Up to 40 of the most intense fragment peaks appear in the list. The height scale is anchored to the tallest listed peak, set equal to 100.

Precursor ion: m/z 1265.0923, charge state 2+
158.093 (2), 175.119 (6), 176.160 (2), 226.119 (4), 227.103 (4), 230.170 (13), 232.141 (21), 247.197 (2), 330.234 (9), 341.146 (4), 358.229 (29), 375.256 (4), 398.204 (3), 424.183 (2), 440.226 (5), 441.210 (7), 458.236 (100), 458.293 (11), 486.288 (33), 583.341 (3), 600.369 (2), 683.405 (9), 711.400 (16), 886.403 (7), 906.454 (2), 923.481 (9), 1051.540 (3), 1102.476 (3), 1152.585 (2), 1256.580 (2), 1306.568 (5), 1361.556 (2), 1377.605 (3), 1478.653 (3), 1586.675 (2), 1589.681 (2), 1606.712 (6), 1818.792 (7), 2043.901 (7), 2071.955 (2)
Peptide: [TMT6plex]-QQPQPDQTAGFSEGGGAADPEGR
Posterior probability: 0.99
Modified residues: a TMT 6/10/11-plex tag on the N-terminus; Bond coverage: 13 of 22; Precursor neutral mass: 2528.170 Da; Stretches of unproven order: P5-D6, G10-F11, S12-E13, G14-D19, P20-E21
Fragment ions:
| m/z | ion |
|---|---|
| 158.093 | y1-NH3+ |
| 175.119 | y1+ |
| 226.119 | internal-QP |
| 227.103 | internal-PE |
| 230.170 | whole tag |
| 232.141 | y2+ |
| 330.234 | a1+ |
| 341.146 | internal-QPD |
| 358.229 | b1+ |
| 440.226 | y4-H2O+ |
| 441.210 | y4-NH3+ |
| 458.236 | y4+ |
| 458.293 | a2+ |
| 486.288 | b2+ |
| 583.341 | b3+ |
| 683.405 | a4+ |
| 711.400 | b4+ |
| 886.403 | y10+ |
| 906.454 | b6-NH3+ |
| 923.481 | b6+ |
| 1051.540 | b7+ |
| 1102.476 | y12+ |
| 1152.585 | b8+ |
| 1256.580 | p-NH3++ |
| 1306.568 | y14+ |
| 1377.605 | y15+ |
| 1478.653 | y16+ |
| 1589.681 | y17-NH3+ |
| 1606.712 | y17+ |
| 1818.792 | y19+ |
| 2043.901 | y21+ |
| 2071.955 | b19+ |

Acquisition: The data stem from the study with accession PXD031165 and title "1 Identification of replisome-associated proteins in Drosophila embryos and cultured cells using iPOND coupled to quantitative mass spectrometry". Biological source: Drosophila melanogaster. Experimental condition: extract: iPOND streptavidin pull-down of EdU-labelled nascent chromatin; multiplexed conditions: EdU pulse and thymidine chase replicates. The protein sample was treated with trypsin for digestion. Fragmentation used: HCD.